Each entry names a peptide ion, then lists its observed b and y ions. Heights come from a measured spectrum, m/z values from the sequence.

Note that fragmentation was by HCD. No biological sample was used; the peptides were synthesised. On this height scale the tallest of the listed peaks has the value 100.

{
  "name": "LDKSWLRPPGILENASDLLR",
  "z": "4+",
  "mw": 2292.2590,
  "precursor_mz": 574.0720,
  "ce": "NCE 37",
  "peakList": [[175.119, 45, "y1"], [229.118, 15, "b2"], [288.203, 26, "y2"], [401.287, 72, "y3"], [444.245, 10, "b4"], [516.314, 58, "y4"], [575.822, 42, "b10 2+"], [603.346, 100, "y5"], [630.325, 10, "b5"], [632.364, 74, "b11 2+"], [674.383, 33, "y6"], [688.906, 33, "b12 2+"], [753.427, 22, "b13 2+"], [788.426, 22, "y7"], [810.449, 15, "b14 2+"], [917.469, 17, "y8"], [1150.637, 17, "b10"], [1263.721, 11, "b11"]]
}

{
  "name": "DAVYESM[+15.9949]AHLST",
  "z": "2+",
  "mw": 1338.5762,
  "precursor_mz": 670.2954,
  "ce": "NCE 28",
  "peakList": [[120.066, 6, "y1"], [187.071, 93, "b2"], [207.098, 6, "y2"], [286.140, 96, "b3"], [320.182, 1, "y3"], [381.676, 1, "y7 2+"], [446.197, 1, "y8 2+"], [449.203, 11, "b4"], [457.241, 13, "y4"], [510.708, 1, "b9 2+"], [527.729, 26, "y9 2+"], [528.278, 8, "y5"], [577.263, 12, "y10 2+"], [578.246, 5, "b5"], [610.766, 1, "b11 2+"], [665.278, 1, "b6"], [675.313, 9, "y6"], [762.345, 51, "y7"], [891.388, 58, "y8"], [1020.409, 2, "b9"], [1054.451, 100, "y9"], [1133.493, 2, "b10"], [1153.519, 7, "y10"]]
}

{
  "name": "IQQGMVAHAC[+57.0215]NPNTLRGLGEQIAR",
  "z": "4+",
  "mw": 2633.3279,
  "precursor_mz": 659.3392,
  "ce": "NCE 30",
  "peakList": [[175.119, 9, "y1"], [242.150, 49, "b2"], [370.208, 7, "b3"], [475.604, 3, "y13 3+"], [556.830, 2, "y10 2+"], [607.354, 4, "y11 2+"], [636.327, 22, "y17 3+"], [660.006, 33, "y18 3+"], [693.029, 18, "y19 3+"], [712.902, 25, "y13 2+"], [736.709, 12, "y20 3+"], [755.716, 80, "y21 3+"], [769.924, 4, "y14 2+"], [798.402, 100, "y22 3+"], [841.089, 11, "y23 3+"], [843.468, 4, "y8"], [849.939, 37, "y15 2+"], [885.457, 56, "y16 2+"], [953.987, 44, "y17 2+"], [989.505, 31, "y18 2+"], [1039.040, 10, "y19 2+"], [1104.560, 7, "y20 2+"]]
}

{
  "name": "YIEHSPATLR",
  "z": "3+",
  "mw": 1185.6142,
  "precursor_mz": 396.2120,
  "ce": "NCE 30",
  "peakList": [[175.119, 28, "y1"], [272.132, 8, "b4 2+"], [277.155, 10, "b2"], [279.174, 27, "y5 2+"], [288.203, 8, "y2"], [315.648, 4, "b5 2+"], [389.251, 33, "y3"], [391.219, 39, "y7 2+"], [455.741, 14, "y8 2+"], [460.288, 33, "y4"], [512.283, 24, "y9 2+"], [543.256, 9, "b4"], [557.341, 100, "y5"], [630.288, 5, "b5"], [644.373, 70, "y6"], [781.432, 10, "y7"]]
}

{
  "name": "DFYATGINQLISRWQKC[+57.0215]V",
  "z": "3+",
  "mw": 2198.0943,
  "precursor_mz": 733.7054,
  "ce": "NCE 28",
  "peakList": [[118.086, 1, "y1"], [136.075, 43, "imm Y"], [263.103, 49, "b2"], [278.117, 8, "y2"], [406.212, 10, "y3"], [426.166, 32, "b3"], [482.245, 2, "y7 2+"], [497.203, 11, "b4"], [534.270, 2, "y4"], [538.787, 2, "y8 2+"], [595.329, 2, "y9 2+"], [598.251, 5, "b5"], [655.272, 1, "b6"], [659.358, 5, "y10 2+"], [716.380, 22, "y11 2+"], [720.350, 2, "y5"], [772.922, 8, "y12 2+"], [801.433, 62, "y13 2+"], [851.956, 96, "y14 2+"], [876.451, 2, "y6"], [887.475, 100, "y15 2+"], [963.483, 5, "y7"], [969.007, 85, "y16 2+"], [1076.567, 5, "y8"], [1189.651, 2, "y9"]]
}

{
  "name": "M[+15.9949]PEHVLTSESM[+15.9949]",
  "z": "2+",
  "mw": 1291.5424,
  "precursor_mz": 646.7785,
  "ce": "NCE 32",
  "peakList": [[166.053, 97, "y1"], [245.095, 3, "b2"], [253.085, 100, "y2"], [305.636, 1, "b5 2+"], [374.138, 5, "b3"], [382.128, 5, "y3"], [412.702, 4, "b7 2+"], [469.160, 6, "y4"], [511.197, 23, "b4"], [520.740, 3, "b9 2+"], [564.255, 2, "b10 2+"], [570.208, 5, "y5"], [610.265, 34, "b5"], [723.349, 31, "b6"], [824.397, 15, "b7"], [911.429, 5, "b8"], [1040.472, 14, "b9"], [1127.504, 7, "b10"]]
}

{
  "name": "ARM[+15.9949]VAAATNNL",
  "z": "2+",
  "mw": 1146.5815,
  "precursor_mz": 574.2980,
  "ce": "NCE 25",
  "peakList": [[132.102, 5, "y1"], [246.145, 35, "y2"], [344.184, 8, "b7 2+"], [360.188, 16, "y3"], [394.708, 14, "b8 2+"], [451.729, 15, "b9 2+"], [461.235, 16, "y4"], [474.249, 14, "b4"], [508.751, 60, "b10 2+"], [532.273, 7, "y5"], [545.286, 38, "b5"], [603.310, 6, "y6"], [616.324, 64, "b6"], [687.361, 100, "b7"], [788.408, 52, "b8"], [902.451, 56, "b9"], [1016.494, 14, "b10"]]
}

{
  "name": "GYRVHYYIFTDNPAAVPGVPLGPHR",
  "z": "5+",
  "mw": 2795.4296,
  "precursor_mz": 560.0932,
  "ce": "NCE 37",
  "peakList": [[137.082, 1, "y3 3+"], [156.089, 3, "y4 3+"], [175.119, 16, "y1"], [205.119, 2, "y3 2+"], [221.092, 1, "b2"], [233.630, 2, "y4 2+"], [290.172, 1, "y5 2+"], [307.164, 3, "b5 2+"], [310.515, 5, "y9 3+"], [312.178, 2, "y2"], [338.698, 31, "y6 2+"], [377.193, 3, "b3"], [388.232, 2, "y7 2+"], [388.696, 14, "b6 2+"], [409.231, 10, "y3"], [465.269, 20, "y9 2+"], [466.252, 39, "y4"], [470.227, 36, "b7 2+"], [476.262, 3, "b4"], [526.769, 30, "b8 2+"], [579.336, 21, "y5"], [600.303, 14, "b9 2+"], [613.320, 15, "b5"], [650.827, 4, "b10 2+"], [676.389, 100, "y6"], [708.341, 26, "b11 2+"], [765.362, 28, "b12 2+"], [775.457, 3, "y7"], [776.384, 10, "b6"], [813.889, 2, "b13 2+"], [832.479, 10, "y8"], [849.407, 1, "b14 2+"], [884.926, 1, "b15 2+"], [929.532, 13, "y9"], [939.447, 12, "b7"], [1052.531, 11, "b8"], [1199.600, 4, "b9"], [1415.674, 2, "b11"], [1529.717, 1, "b12"]]
}

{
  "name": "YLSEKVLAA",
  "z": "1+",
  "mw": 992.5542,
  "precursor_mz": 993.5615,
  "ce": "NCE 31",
  "peakList": [[277.155, 28, "b2"], [493.229, 31, "b4"], [621.324, 29, "b5"], [720.393, 100, "b6"], [833.477, 32, "b7"], [904.514, 25, "b8"]]
}

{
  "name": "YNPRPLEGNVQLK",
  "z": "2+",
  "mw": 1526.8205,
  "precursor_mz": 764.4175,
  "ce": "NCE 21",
  "peakList": [[147.113, 34, "y1"], [260.197, 56, "y2"], [278.114, 21, "b2"], [388.255, 26, "y3"], [487.324, 11, "y4"], [531.267, 31, "b4"], [570.793, 22, "b10 2+"], [625.864, 100, "y11 2+"], [634.823, 82, "b11 2+"], [658.388, 39, "y6"], [691.365, 75, "b12 2+"], [870.447, 46, "b7"], [997.568, 33, "y9"], [1041.511, 15, "b9"], [1140.580, 47, "b10"], [1250.722, 11, "y11"], [1268.638, 75, "b11"], [1381.722, 53, "b12"]]
}

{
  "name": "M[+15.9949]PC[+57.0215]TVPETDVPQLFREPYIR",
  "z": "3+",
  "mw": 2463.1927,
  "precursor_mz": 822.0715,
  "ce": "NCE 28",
  "peakList": [[175.119, 2, "y1"], [245.095, 6, "b2"], [405.126, 3, "b3"], [506.174, 4, "b4"], [548.319, 3, "y4"], [605.242, 9, "b5"], [659.867, 3, "y10 2+"], [709.401, 21, "y11 2+"], [817.438, 6, "y13 2+"], [881.960, 3, "y14 2+"], [930.486, 100, "y15 2+"], [980.020, 13, "y16 2+"], [980.531, 13, "y7"], [1030.544, 14, "y17 2+"], [1110.560, 6, "y18 2+"], [1159.086, 3, "y19 2+"]]
}

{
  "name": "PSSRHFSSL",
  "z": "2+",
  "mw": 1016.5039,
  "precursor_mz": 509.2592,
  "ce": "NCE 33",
  "peakList": [[110.071, 3, "imm H"], [132.102, 15, "y1"], [185.092, 11, "b2"], [219.134, 33, "y2"], [272.124, 1, "b3"], [283.146, 16, "b5 2+"], [306.166, 7, "y3"], [356.680, 44, "b6 2+"], [400.196, 61, "b7 2+"], [417.217, 1, "y7 2+"], [428.225, 18, "b4"], [443.712, 31, "b8 2+"], [460.733, 10, "y8 2+"], [565.284, 51, "b5"], [590.293, 5, "y5"], [712.353, 22, "b6"], [746.394, 4, "y6"], [799.385, 14, "b7"], [833.426, 33, "y7"], [886.417, 7, "b8"], [920.458, 100, "y8"]]
}